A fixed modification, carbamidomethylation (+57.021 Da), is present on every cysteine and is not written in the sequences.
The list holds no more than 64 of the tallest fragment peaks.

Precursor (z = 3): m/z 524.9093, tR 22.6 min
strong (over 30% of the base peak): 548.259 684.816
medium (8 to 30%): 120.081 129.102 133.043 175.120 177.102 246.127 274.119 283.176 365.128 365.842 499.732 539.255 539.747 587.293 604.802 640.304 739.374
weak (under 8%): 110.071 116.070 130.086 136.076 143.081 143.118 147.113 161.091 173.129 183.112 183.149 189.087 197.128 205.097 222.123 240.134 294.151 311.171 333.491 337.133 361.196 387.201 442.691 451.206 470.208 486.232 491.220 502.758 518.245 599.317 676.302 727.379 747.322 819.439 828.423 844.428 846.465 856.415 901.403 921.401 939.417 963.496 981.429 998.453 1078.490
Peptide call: GFCLPPHCSRGER, almost certain, 99%
Modified residues: only the fixed ones
Calculated monoisotopic mass: 1571.7086 Da
Cleavages seen: 6 of 12
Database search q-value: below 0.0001
Observed mass: 1571.706 Da
Fragment annotation:
y9^2 548.259
y11^2 684.816
imm C(cam) 133.043
a2 177.102
y8^2 499.732
y10^2 604.802
b3 365.128
y9-NH3^2 539.747
imm F 120.081
y5-NH3 587.293
y1 175.120
y9-H2O^2 539.255
y7^2 451.206
b2 205.097
imm H 110.071
y7-NH3^2 442.691
y8-NH3^2 491.220
y8-NH3 981.429
y11-NH3^2 676.302
y8 998.453
internal-FCLP 518.245
y7 901.403
y9-NH3 1078.490
a3 337.133
y5-NH3^2 294.151
y6-NH3 747.322

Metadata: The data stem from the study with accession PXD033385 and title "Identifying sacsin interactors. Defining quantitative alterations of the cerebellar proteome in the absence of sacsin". The study covers Homo sapiens and Mus musculus. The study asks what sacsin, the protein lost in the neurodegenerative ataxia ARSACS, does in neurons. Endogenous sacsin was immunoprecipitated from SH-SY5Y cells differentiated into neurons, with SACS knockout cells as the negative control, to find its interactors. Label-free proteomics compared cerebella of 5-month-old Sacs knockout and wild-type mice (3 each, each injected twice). Recorded for this sample: strain: C57BL/6; material: cerebellum; genotype: wild type; extract: whole tissue lysate (8 M urea); method: Orbitrap Exploris 480. The protease here was trypsin. MS2 fragmentation method: HCD.